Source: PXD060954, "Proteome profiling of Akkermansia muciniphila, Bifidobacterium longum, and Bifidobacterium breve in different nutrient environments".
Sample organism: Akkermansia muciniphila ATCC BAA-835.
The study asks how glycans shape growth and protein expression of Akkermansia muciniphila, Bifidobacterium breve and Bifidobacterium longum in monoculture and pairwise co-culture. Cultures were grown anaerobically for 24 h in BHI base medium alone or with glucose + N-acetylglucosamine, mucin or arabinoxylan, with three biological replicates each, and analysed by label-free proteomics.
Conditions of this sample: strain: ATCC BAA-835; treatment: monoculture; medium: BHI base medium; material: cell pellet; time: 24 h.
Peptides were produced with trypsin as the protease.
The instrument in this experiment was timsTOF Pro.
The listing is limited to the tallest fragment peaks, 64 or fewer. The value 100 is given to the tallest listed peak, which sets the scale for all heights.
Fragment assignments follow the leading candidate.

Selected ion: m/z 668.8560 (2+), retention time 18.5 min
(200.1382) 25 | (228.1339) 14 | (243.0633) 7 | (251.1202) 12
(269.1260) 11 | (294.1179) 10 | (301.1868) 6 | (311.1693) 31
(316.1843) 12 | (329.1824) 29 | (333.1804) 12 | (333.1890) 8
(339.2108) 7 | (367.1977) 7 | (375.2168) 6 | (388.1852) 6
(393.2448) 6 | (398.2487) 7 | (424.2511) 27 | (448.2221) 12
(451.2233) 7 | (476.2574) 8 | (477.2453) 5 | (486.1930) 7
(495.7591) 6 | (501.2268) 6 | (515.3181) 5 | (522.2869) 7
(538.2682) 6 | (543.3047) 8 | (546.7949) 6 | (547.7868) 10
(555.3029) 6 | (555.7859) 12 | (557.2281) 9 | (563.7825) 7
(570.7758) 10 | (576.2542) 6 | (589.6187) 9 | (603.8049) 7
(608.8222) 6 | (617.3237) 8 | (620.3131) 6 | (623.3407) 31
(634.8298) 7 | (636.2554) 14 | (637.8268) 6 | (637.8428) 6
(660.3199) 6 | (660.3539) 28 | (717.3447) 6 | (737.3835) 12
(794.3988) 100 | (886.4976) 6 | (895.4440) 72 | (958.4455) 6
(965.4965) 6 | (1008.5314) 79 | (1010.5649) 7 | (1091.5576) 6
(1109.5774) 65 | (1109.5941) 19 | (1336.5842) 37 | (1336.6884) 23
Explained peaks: 794.3988 y7, 1008.5314 y9, 895.4440 y8, 1109.5774 y10, 623.3407 y5, 311.1693 b3-H2O, 329.1824 b3, 660.3539 precursor-NH3 2+, 424.2511 b4-H2O, 200.1382 a2, 228.1339 b2, 737.3835 y6, 316.1843 internal TIT, 448.2221 y8 2+, 543.3047 b5, 522.2869 y4, 301.1868 a3, 495.7591 y9-H2O 2+, 375.2168 y3, 555.3029 y10 2+, 1091.5576 y10-H2O, 515.3181 a5
Candidate: NITITGNTFDLK 0.99
Matched intensity: 61%; Bonds covered: 8 of 11; Source protein: Alpha-1,3-galactosidase A (glaA, B2UL12); Location: 549-560; Organism: Akkermansia muciniphila; Neutral mass: 1335.697 Da; Order not shown by the fragments: N1-I2, D10-K12